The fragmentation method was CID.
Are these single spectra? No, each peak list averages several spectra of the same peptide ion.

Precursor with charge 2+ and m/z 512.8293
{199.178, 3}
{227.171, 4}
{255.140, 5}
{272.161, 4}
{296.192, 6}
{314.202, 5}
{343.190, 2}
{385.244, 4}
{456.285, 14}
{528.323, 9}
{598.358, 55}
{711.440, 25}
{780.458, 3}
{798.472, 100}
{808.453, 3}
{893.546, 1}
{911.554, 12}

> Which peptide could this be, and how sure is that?
LLSLAAALPR
Confidence in the match: confident, 99%

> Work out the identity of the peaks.
y3 at 385.244, y4 at 456.285, y6 at 598.358, y7 at 711.440, y8 at 798.472, y9 at 911.554, b2 at 227.171, b3 at 314.202, y2-17 at 255.140, y8-18 at 780.458, y9-18 at 893.546, b3-18 at 296.192, a2 at 199.178, int. SLA at 272.161, int. SLAA at 343.190